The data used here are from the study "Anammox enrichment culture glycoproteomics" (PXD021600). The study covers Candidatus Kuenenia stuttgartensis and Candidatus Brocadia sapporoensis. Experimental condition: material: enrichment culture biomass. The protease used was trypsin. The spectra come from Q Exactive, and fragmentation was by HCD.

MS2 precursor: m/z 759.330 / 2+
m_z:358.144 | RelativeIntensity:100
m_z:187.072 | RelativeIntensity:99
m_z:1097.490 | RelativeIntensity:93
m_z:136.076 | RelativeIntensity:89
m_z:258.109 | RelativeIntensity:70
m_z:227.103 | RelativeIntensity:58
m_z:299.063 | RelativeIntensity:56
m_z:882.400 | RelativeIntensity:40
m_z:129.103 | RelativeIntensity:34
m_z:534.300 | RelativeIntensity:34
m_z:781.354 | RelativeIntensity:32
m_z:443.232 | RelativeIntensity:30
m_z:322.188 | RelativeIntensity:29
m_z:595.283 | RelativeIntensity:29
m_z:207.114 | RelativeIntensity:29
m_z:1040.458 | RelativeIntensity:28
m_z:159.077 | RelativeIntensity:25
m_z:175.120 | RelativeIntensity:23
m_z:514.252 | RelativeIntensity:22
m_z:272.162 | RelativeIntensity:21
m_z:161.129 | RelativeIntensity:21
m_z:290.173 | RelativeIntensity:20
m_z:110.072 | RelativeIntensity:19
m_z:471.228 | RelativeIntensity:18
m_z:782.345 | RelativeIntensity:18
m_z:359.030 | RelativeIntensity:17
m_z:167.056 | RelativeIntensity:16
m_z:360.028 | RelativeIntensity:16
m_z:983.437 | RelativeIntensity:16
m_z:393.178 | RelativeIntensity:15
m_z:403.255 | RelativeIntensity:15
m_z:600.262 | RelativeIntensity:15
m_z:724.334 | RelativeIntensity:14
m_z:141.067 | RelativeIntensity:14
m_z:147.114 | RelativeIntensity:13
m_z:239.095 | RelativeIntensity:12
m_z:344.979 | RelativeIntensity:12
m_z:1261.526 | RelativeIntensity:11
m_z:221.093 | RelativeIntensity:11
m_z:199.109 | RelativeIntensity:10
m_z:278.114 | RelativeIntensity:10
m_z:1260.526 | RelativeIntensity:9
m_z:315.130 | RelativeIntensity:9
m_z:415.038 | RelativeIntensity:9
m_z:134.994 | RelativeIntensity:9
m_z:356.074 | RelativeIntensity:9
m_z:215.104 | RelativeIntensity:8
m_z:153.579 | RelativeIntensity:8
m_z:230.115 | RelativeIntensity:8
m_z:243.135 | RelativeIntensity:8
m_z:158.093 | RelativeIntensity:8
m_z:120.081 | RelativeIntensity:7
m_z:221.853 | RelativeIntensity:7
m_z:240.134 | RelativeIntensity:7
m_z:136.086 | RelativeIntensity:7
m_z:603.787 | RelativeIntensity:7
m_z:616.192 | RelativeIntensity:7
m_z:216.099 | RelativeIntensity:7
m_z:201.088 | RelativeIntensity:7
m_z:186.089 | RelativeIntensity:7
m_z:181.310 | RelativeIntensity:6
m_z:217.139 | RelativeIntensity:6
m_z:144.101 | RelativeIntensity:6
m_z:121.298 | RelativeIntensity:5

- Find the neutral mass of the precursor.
  Computed: 1516.645 Da. Method: (m/z − 1.00728) × 2.

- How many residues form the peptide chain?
  It contains 15 residues.

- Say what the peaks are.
  175.12,y1
322.19,y2
595.28,y5
724.33,y6
781.35,y7
882.40,y8
983.44,y9
1040.46,y10
1097.49,y11
187.07,b2
258.11,b3
158.09,y1-NH3
159.08,a2
230.12,a3
201.09,int(EA)
216.10,int(GGT)
221.09,int(YG)
278.11,int(YGG)
120.08,immonium F
136.08,immonium Y

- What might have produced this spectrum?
  GEAYGGTTGESGEFR, confident, 99%

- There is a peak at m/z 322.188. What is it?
  m/z 322.188: y2, the last 2 residues (FR), charge 1+.

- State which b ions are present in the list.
  b2 and b3.

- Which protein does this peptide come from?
  Hydrazine dehydrogenase (kustc0694, Q1PW30, Kuenenia stuttgartiensis), residues 412 to 426 (not unique: other genes encoding it, 1).

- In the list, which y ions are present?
  y1, y2, y5, y6, y7, y8, y9, y10 and y11.